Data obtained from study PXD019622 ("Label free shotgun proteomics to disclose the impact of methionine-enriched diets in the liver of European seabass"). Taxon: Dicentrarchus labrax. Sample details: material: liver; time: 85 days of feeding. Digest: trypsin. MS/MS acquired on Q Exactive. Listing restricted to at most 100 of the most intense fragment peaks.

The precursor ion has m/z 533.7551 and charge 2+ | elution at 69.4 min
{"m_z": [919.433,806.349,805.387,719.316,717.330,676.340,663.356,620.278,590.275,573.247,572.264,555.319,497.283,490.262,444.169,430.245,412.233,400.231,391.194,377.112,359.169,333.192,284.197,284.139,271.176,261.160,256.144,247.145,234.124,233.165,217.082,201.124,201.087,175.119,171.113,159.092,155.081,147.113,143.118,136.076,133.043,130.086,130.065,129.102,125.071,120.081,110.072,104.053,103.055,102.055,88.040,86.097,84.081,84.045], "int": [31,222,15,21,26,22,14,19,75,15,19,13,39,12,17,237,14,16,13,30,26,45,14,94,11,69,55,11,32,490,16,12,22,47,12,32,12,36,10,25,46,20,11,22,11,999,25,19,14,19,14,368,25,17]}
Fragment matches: 147.11 (y1 +K) | 333.19 (y2 +W) | 430.25 (y3 +P) | 590.28 (y4 +C(cam)) | 719.32 (y5 +E) | 806.35 (y6 +S) | 919.43 (y7 +L) | 261.16 (b2 +FL) | 129.10 (y1-H2O) | 130.09 (y1-NH3) | 412.23 (y3-H2O) | 572.26 (y4-H2O) | 573.25 (y4-NH3) | 233.17 (a2) | 201.12 (int. LS) | 217.08 (int. SE) | 256.14 (int. PW-CO) | 284.14 (int. PW) | 377.11 (int. SEC(cam)) | 444.17 (int. C(cam)PW) | 84.05 (imm E-H2O) | 84.08 (imm K-NH3) | 86.10 (imm L/I) | 102.06 (imm E) | 120.08 (imm F) | 133.04 (imm C(cam)) | 159.09 (imm W)
Likeliest peptide: FLSEC(cam)PWK, 0.99
Modifications: carbamidomethylation on C5
Molecular formula: C50H71N11O13S
Precursor mass error: +0.3 ppm
Matched intensity: 86%
Bond coverage: 7 of 7
Protein: Pyruvate carboxylase (LOC127379184, A0A8C4HME9)
Residues: 636-643
Residues the ladder does not order: none